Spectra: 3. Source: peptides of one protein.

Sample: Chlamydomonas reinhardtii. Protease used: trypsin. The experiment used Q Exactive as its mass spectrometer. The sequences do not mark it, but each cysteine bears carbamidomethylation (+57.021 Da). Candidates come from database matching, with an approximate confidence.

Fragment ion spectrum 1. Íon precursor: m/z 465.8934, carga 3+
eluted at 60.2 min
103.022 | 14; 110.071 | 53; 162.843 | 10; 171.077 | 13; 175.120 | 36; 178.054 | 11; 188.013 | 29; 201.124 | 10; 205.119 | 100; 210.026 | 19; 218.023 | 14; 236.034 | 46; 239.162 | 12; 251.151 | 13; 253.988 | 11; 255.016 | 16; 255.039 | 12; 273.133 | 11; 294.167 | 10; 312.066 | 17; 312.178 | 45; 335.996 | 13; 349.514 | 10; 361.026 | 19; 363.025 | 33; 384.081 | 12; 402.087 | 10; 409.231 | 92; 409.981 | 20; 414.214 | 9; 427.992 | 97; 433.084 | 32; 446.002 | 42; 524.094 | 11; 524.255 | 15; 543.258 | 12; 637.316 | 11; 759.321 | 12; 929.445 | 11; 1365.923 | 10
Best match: TDLHYELDPHR
How sure: confident, 99%
Could also be: none
What each peak is: y3^2+ 205.119 | y3 409.231 | imm. H 110.071 | y2 312.178 | y1 175.120 | y4 524.255 | b6 759.321 | LHYE internal 543.258 | y7 929.445 | y2-H2O 294.167 | LHY internal 414.214

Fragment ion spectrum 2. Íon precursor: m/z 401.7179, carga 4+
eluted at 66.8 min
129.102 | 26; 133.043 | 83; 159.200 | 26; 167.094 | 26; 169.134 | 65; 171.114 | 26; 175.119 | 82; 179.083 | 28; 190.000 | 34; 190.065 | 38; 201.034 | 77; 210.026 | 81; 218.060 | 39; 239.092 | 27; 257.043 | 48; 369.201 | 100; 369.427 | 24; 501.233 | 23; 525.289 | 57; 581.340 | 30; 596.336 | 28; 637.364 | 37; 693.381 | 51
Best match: IGCPVIRDPAGVGHR
How sure: confident, 99%
Could also be: none
What each peak is: y3 369.201 | imm. C(cam) 133.043 | y1 175.119 | y5 525.289 | y7 693.381 | y12^2+ 637.364 | PVIRD internal 581.340 | y6 596.336 | b2 171.114

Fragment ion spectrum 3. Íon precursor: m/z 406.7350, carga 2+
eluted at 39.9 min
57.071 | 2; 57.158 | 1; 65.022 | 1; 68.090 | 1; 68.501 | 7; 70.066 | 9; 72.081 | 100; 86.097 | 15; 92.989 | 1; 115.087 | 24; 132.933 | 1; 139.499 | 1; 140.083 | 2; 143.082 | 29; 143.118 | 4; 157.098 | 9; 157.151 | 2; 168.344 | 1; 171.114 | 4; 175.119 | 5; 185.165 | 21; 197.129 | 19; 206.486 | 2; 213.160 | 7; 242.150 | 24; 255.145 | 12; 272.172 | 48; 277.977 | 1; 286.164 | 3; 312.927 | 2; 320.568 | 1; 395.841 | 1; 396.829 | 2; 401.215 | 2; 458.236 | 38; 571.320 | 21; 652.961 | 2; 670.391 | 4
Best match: AAVLGEPR
How sure: confident, 99%
Could also be: none
What each peak is: imm. V 72.081 | y2 272.172 | y4 458.236 | b2 143.082 | b3 242.150 | a2 115.087 | y5 571.320 | VL-CO internal 185.165 | imm. L/I 86.097 | y2-NH3 255.145 | imm. P 70.066 | VL internal 213.160 | y1 175.119 | AV-CO internal 143.118 | y6 670.391 | AV internal 171.114 | y5^2+ 286.164 | y3 401.215

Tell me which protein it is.
Uncharacterized protein (CHLRE_06g303850v5, A0A2K3DR53).

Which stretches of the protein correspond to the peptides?
AAVLGEPR (203-210), IGCPVIRDPAGVGHR (242-256), TDLHYELDPHR (266-276).

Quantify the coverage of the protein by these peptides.
They cover 7% of the protein, 34 of its 455 residues.